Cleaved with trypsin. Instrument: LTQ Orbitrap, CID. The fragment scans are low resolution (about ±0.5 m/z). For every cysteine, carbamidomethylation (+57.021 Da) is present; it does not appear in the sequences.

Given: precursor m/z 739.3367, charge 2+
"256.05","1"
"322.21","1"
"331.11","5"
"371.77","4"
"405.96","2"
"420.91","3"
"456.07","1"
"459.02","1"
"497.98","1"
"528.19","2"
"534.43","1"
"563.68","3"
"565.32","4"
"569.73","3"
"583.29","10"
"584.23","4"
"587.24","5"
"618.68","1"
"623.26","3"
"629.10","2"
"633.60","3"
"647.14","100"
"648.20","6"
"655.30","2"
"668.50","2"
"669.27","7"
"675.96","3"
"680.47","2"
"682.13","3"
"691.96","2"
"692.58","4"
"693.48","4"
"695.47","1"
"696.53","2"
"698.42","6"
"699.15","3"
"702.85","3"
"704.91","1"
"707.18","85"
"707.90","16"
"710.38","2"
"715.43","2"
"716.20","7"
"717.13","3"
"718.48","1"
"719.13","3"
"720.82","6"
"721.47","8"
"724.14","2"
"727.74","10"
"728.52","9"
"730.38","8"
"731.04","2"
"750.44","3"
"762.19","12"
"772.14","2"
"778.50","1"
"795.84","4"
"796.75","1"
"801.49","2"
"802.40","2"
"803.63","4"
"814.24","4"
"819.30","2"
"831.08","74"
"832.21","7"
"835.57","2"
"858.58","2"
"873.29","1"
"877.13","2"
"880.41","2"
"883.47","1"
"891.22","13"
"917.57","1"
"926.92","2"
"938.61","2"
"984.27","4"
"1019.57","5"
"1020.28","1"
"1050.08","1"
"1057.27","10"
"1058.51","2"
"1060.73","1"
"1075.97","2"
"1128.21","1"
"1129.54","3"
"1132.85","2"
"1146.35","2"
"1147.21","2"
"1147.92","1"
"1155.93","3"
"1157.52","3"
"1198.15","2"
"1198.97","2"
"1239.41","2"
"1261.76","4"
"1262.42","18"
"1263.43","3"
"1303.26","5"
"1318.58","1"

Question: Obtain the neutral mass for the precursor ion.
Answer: 1476.659 Da, which is the difference m/z − 1.00728 multiplied by 2.

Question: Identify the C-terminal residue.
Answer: R = arginine.

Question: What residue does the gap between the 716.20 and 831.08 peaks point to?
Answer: Gap: 114.88 | Match: aspartate (D) | Residue mass: 115.03

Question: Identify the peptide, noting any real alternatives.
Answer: SKDQQEDPEVM[Oxidation]R (99%)

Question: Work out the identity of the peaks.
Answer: b3 = 331.11, b5 = 587.24, y5-H2O = 629.10, y5 = 647.14, y5 isotope = 648.20, b6-NH3 = 699.15, b6 = 716.20, b6 isotope = 717.13, y6 = 762.19, b7-NH3 = 814.24, b7 = 831.08, b7 isotope = 832.21, y7 = 891.22, b9 = 1057.27, y10 = 1262.42, y10 isotope = 1263.43, b11 = 1303.26

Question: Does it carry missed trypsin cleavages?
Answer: Missed sites: 1, after K2.

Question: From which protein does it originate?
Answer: 7, 8-dihydropterin-6-yl-methyl-4-(Beta-D-ribofuranosyl)aminobenzene 5'-phosphate synthase (C8U37_10847, A0A2T5IL12), residues 216 to 227.